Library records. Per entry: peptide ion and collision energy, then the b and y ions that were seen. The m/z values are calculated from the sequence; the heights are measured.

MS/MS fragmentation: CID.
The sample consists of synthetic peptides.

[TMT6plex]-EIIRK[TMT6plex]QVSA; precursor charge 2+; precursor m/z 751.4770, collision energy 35
359.213	26	b1
472.297	17	b2
515.832	4	y7²⁺
549.874	22	b5²⁺
572.374	67	y8²⁺
585.381	17	b3
613.903	83	b6²⁺
663.437	72	b7²⁺
706.953	100	b8²⁺
741.482	11	b4
761.472	26	y5
917.573	15	y6
1030.657	13	y7
1143.741	20	y8
1226.798	2	b6

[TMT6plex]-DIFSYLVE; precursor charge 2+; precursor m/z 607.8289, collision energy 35
247.129	23	y2
360.213	8	y3
458.281	15	b2
523.276	8	y4
855.445	15	b5
968.529	100	b6
1067.597	31	b7

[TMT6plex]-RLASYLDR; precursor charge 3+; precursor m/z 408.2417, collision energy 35
175.119	18	y1
193.639	2	b1²⁺
250.181	1	b2²⁺
285.700	1	b3²⁺
290.146	3	y2
329.216	3	b4²⁺
362.685	1	y6²⁺
386.271	4	b1
403.230	6	y3
467.290	10	b6²⁺
524.803	100	b7²⁺
566.293	5	y4
653.325	4	y5

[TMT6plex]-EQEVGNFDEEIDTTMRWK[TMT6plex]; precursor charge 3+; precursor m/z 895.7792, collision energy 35
359.213	16	b1
359.732	3	y3²⁺
376.276	28	y1
425.252	3	y4²⁺
475.776	4	y5²⁺
487.271	17	b2
526.300	85	y6²⁺
562.355	34	y2
583.813	9	y7²⁺
616.314	54	b3
640.355	20	y8²⁺
704.876	31	y9²⁺
715.382	39	b4
718.456	7	y3
769.398	100	y10²⁺
772.404	15	b5
826.911	9	y11²⁺
849.497	11	y4
886.447	19	b6
900.445	3	y12²⁺
950.544	6	y5
957.467	9	y13²⁺
985.978	47	y14²⁺
1033.515	19	b7
1035.512	56	y15²⁺
1051.592	23	y6
1062.491	14	b16²⁺
1100.033	7	y16²⁺
1148.542	61	b8
1155.531	46	b17²⁺
1164.062	10	y17²⁺
1166.619	18	y7
1277.585	13	b9
1279.703	10	y8
1406.627	17	b10
1408.746	6	y9
1519.711	8	b11
1537.788	4	y10
1634.738	35	b12
1652.815	3	y11
1970.948	2	y14

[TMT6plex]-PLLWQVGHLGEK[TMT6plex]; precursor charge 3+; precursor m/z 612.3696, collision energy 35
376.276	16	y1
406.745	15	y5²⁺
435.256	10	y6²⁺
440.307	4	b2
484.790	6	y7²⁺
505.318	10	y2
548.819	1	y8²⁺
553.391	18	b3
562.340	100	y3
580.843	46	b8²⁺
637.385	41	b9²⁺
641.859	3	y9²⁺
665.895	6	b10²⁺
675.424	49	y4
698.401	2	y10²⁺
730.417	11	b11²⁺
739.470	12	b4
754.943	1	y11²⁺
812.483	7	y5
867.529	19	b5
869.504	15	y6
966.597	18	b6
968.573	6	y7
1023.619	25	b7

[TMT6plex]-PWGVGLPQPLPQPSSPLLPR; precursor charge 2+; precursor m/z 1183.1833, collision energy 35
513.302	7	b2
570.324	16	b3
595.393	5	y5
669.392	21	b4
682.425	3	y6
726.414	47	b5
763.938	1	y14²⁺
820.480	1	y15²⁺
839.498	69	b6
866.509	20	y8
936.550	2	b7
994.568	2	y9
1064.609	21	b8
1091.621	40	y10
1161.662	1	b9
1204.705	2	y11
1274.746	18	b10
1301.758	31	y12
1429.816	1	y13
1499.857	9	b12
1526.869	100	y14
1639.953	5	y15
1683.942	1	b14
1696.974	24	y16
1770.974	2	b15
1796.043	3	y17
1853.064	6	y18

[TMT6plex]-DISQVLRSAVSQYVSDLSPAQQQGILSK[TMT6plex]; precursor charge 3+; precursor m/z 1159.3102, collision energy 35
345.197	3	b1
376.276	6	y1
458.281	3	b2
463.308	12	y2
545.313	1	b3
576.392	18	y3
600.351	3	b9²⁺
649.885	14	y10²⁺
673.372	6	b4
689.476	4	y4
693.401	7	y11²⁺
746.497	20	y5
749.943	4	y12²⁺
757.430	10	b12²⁺
772.440	5	b5
807.457	2	y13²⁺
838.962	12	b13²⁺
850.973	3	y14²⁺
874.556	11	y6
885.524	3	b6
888.496	15	b14²⁺
900.507	4	y15²⁺
932.012	6	b15²⁺
982.039	5	y16²⁺
989.526	100	b16²⁺
1002.615	14	y7
1041.625	12	b7
1046.068	41	y17²⁺
1089.584	66	y18²⁺
1128.657	13	b8
1130.673	25	y8
1138.110	81	b19²⁺
1139.118	13	y19²⁺
1173.629	3	b20²⁺
1174.637	1	y20²⁺
1199.695	8	b9
1201.710	8	y9
1237.658	9	b21²⁺
1298.763	63	y10
1301.687	18	b22²⁺
1352.745	4	y23²⁺
1365.717	21	b23²⁺
1385.795	28	y11
1394.227	11	b24²⁺
1402.279	2	y24²⁺
1450.769	20	b25²⁺
1466.309	3	y25²⁺
1498.879	30	y12
1507.311	20	b26²⁺
1509.825	12	y26²⁺
1513.854	5	b12
1550.827	11	b27²⁺
1566.367	17	y27²⁺
1613.906	9	y13
1676.917	4	b13
1700.938	16	y14
1775.985	8	b14
1800.006	3	y15
1863.017	3	b15
1978.044	6	b16

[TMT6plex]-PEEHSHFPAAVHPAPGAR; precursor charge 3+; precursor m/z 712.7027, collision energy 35
327.223	1	b1
353.193	4	y7²⁺
361.687	3	b4²⁺
400.230	9	y4
402.727	1	y8²⁺
405.203	3	b5²⁺
438.246	3	y9²⁺
456.266	12	b2
471.267	4	y5
473.764	54	y10²⁺
522.291	41	y11²⁺
547.267	71	b7²⁺
568.320	81	y6
585.308	15	b3
595.825	22	y12²⁺
631.312	32	b9²⁺
664.355	21	y13²⁺
666.830	62	b10²⁺
705.379	28	y7
716.365	10	b11²⁺
722.367	13	b4
776.400	13	y15²⁺
784.894	59	b12²⁺
804.448	19	y8
809.399	16	b5
833.420	4	b13²⁺
840.921	6	y16²⁺
868.939	7	b14²⁺
875.485	10	y9
945.976	7	b16²⁺
946.522	26	y10
981.495	13	b17²⁺
1043.574	100	y11
1093.526	29	b7
1190.643	9	y12
1332.653	1	b10
1431.722	4	b11

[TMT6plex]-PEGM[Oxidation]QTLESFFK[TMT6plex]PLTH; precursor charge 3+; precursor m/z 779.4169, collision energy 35
257.124	4	y2
412.763	1	y5²⁺
456.266	3	b2
467.261	27	y4
486.297	3	y6²⁺
513.287	2	b3
559.832	2	y7²⁺
603.348	6	y8²⁺
660.322	6	b4
667.869	3	y9²⁺
724.411	6	y10²⁺
788.381	3	b5
824.519	10	y5
889.429	11	b6
935.495	100	b12²⁺
971.588	13	y6
984.021	1	b13²⁺
1002.513	6	b7
1040.563	13	b14²⁺
1091.087	13	b15²⁺
1118.656	4	y7
1131.555	4	b8
1205.688	4	y8
1218.587	2	b9
1334.731	2	y9
1365.656	1	b10